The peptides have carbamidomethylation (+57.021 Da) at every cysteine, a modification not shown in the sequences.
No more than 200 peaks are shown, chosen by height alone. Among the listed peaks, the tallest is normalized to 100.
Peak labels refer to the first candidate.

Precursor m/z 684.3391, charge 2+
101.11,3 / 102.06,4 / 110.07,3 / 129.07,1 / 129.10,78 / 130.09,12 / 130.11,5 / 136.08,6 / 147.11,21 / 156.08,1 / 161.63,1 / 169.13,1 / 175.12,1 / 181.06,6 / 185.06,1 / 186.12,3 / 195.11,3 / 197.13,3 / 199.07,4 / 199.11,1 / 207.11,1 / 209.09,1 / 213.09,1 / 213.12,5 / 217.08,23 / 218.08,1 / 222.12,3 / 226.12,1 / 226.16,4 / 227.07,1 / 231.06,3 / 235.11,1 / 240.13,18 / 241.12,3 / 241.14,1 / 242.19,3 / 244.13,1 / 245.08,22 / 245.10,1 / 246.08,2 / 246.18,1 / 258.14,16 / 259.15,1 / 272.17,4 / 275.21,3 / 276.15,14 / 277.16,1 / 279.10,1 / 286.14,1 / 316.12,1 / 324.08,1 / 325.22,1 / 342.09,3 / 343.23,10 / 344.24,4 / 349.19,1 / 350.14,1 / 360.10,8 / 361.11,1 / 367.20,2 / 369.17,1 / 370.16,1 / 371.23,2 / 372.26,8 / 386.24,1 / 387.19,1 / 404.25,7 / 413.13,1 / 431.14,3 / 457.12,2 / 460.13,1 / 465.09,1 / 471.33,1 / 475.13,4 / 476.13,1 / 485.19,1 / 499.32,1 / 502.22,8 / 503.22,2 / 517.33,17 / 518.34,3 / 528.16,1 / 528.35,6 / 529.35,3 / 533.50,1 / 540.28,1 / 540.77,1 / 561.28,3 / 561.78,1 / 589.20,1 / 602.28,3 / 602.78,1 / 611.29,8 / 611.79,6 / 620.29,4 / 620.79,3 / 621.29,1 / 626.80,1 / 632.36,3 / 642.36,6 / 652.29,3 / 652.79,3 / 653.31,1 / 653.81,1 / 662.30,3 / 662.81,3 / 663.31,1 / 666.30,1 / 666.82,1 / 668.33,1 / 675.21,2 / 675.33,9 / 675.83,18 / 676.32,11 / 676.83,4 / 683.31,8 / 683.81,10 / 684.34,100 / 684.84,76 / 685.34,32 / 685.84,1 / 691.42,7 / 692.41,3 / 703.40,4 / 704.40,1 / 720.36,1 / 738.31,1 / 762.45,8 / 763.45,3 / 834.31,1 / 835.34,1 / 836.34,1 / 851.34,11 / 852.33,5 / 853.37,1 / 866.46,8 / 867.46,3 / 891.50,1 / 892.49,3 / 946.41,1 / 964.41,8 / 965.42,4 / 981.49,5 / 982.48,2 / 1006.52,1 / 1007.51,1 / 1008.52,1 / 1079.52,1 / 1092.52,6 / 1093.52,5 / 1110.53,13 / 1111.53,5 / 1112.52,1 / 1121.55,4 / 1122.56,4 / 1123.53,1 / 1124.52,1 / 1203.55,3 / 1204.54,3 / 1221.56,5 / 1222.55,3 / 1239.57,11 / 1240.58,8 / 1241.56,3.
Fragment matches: 101.11 a1 | 102.06 imm(E) | 129.10 y1-H2O | 130.09 y1-NH3 | 130.11 y1-H2O M+1 | 136.08 imm(Y) | 147.11 y1 | 207.11 internal YA-CO | 217.08 internal ED-CO | 218.08 internal ED-CO M+1 | 227.07 internal ED-H2O | 235.11 internal YA | 240.13 b2-H2O | 241.12 b2-NH3 | 241.14 b2-H2O M+1 | 242.19 internal LK | 245.08 internal ED | 246.08 internal ED M+1 | 258.14 b2 | 259.15 b2 M+1 | 276.15 y2 | 277.16 y2 M+1 | 279.10 internal DY | 350.14 internal DYA | 369.17 b3-H2O | 370.16 b3-NH3 | 371.23 internal LKE | 386.24 y3-H2O | 387.19 b3 | 404.25 y3 | 485.19 b4-NH3 | 499.32 y4-H2O | 502.22 b4 | 503.22 b4 M+1 | 517.33 y4 | 518.34 y4 M+1 | 602.28 b10-H2O++ | 602.78 b10-H2O++ M+1 | 611.29 b10++ | 611.79 b10++ M+1 | 620.29 y10++ | 620.79 y10++ M+1 | 621.29 y10++ M+2 | 632.36 y5 | 675.33 p-H2O++ | 675.83 p-NH3++ | 676.32 p-NH3++ M+1 | 676.83 p-NH3++ M+2 | 684.34 p++ | 684.84 p++ M+1 | 685.34 p++ M+2 | 685.84 p++ M+3 | 703.40 y6 | 704.40 y6 M+1 | 834.31 b7-NH3 | 851.34 b7 | 866.46 y7 | 867.46 y7 M+1 | 946.41 b8-H2O | 981.49 y8 | 1092.52 b9 | 1093.52 b9 M+1 | 1110.53 y9 | 1111.53 y9 M+1 | 1112.52 y9 M+2 | 1203.55 b10-H2O | 1204.54 b10-H2O M+1 | 1221.56 b10 | 1222.55 y10-NH3 | 1239.57 y10 | 1240.58 y10 M+1
Peptide call: KEEDYADLKEK
Estimated confidence: very strong
Could also be: none
Modified residues: none
Theoretical neutral mass: 1366.6616 Da
Error: +1.5 ppm
Bond coverage: 10 of 10
Organism: Homo sapiens
Precursor neutral mass: 1366.664 Da

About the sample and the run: organism=Homo sapiens. Sample details: strain: LoVo. The enzyme used for digestion was trypsin. Fragmentation used: HCD.